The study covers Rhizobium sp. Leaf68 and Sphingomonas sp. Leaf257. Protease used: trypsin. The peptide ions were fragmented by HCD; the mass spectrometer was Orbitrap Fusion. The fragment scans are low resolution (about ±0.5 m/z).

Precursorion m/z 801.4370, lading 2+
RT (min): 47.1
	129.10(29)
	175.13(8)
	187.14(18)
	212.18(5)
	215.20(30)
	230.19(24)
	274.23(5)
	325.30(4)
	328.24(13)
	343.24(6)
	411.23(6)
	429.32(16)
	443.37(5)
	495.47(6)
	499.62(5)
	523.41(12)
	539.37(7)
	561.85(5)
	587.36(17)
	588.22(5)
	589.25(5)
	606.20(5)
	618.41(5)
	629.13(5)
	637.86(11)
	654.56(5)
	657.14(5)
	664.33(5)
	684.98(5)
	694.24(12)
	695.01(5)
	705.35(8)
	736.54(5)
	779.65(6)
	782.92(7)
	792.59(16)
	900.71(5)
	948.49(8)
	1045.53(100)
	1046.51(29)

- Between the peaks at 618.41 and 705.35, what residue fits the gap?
  A gap of 86.94 fits serine (S), residue mass 87.03.

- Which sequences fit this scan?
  {"TLLTKPGWSSQEVR": 0.99}

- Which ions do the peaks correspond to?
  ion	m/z
y1	175.13
a2	187.14
b2	215.20
y2	274.23
b3	328.24
b4-H2O	411.23
b4	429.32
y9++	523.41
b5-H2O	539.37
y10++	587.36
y5	618.41
y11++	637.86
b6	654.56
y6	705.35
precursor-H2O++	792.59
y8	948.49
y9	1045.53
y9 isotope	1046.51

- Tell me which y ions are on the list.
  y1, y2, y5, y6, y8, y9, y10 and y11.

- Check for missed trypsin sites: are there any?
  Zero missed sites.

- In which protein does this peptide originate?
  RNA methyltransferase (HKX05_09605, A0A7Y7URN3, Sphingomonas sanguinis), residues 217 to 230; number of other genes with the same peptide: 1.